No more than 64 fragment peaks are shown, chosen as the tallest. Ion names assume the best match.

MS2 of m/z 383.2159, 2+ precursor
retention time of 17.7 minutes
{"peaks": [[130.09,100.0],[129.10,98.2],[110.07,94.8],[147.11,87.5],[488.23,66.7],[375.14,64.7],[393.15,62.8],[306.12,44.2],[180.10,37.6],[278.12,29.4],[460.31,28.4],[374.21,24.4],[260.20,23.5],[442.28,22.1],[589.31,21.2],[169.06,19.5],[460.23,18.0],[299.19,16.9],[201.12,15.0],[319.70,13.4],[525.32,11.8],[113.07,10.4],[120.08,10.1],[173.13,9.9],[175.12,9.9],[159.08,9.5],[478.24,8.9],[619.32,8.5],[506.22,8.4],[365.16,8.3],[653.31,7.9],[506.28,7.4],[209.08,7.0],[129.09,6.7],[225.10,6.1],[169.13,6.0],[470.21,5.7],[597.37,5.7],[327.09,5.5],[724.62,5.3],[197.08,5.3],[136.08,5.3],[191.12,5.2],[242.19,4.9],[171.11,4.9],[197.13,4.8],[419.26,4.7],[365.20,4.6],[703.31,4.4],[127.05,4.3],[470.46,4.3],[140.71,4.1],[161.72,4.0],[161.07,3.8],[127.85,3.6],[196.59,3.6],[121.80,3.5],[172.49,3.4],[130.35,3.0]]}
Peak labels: 147.11 [y1 +K]; 260.20 [y2 +L]; 460.31 [y4 +SL]; 597.37 [y5 +H]; 299.19 [y5++]; 169.06 [b2 +AD[Dehydrated]]; 306.12 [b3 +H]; 393.15 [b4 +S]; 197.08 [b4++]; 619.32 [b6 +LL]; 129.10 [y1-H2O]; 130.09 [y1-NH3]; 242.19 [y2-H2O]; 375.14 [b4-H2O]; 488.23 [b5-H2O]; 278.12 [a3]; 365.16 [a4]; 374.21 [parent-H2O++]; 173.13 [internal-SL-CO]; 201.12 [internal-SL]; 225.10 [internal-HS]; 110.07 [imm H]
Plausible peptides: {"AD[Dehydrated]HSLLK": "90%"}
Modifications: dehydration on D2
Bond coverage: 5 of 6
Order not fixed by the main ion series: A1-D2

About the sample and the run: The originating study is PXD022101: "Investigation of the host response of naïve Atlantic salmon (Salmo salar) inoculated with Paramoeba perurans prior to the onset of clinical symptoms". Organism(s): Salmo salar. Recorded for this sample: material: blood serum. The proteins had been digested by trypsin. Instrument: Q Exactive; fragmentation: HCD.